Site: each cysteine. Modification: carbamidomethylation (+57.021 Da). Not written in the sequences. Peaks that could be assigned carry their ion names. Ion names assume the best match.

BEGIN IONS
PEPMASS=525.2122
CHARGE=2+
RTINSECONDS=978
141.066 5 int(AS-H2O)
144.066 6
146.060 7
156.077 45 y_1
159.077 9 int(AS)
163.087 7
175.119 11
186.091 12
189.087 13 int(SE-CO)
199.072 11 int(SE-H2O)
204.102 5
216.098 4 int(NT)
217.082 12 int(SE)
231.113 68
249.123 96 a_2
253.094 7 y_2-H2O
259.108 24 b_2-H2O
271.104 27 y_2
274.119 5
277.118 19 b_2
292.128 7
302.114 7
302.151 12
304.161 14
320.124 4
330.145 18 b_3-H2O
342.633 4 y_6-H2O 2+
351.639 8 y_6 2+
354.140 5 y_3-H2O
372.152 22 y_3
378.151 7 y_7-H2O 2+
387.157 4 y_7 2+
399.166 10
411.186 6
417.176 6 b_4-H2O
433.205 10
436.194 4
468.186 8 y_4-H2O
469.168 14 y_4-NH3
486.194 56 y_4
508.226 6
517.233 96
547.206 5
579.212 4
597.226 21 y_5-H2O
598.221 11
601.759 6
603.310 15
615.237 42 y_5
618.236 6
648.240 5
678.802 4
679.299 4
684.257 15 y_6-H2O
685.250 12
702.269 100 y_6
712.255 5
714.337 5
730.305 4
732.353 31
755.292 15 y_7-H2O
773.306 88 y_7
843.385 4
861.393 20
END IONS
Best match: EFASENTN[Deamidated]H
ID confidence: almost certain
Modifications: deamidation on N8
Formula: C43H60N12O19
Share of listed intensity explained: 62%
Bonds covered: 7 of 8
Protein match: Ubiquitin carboxyl-terminal hydrolase 2 (USP2, O75604)
Protein positions: 530-538
Organism: Homo sapiens
Order taken from the database: E1-F2

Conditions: This sample is of Homo sapiens origin. Experimental condition: run type: fraction series; strain: Jurkat; material: cell lysate; extract: ubiquitinated peptides (COFRADIC enrichment); method: Q Exactive. Fragmentation method: HCD.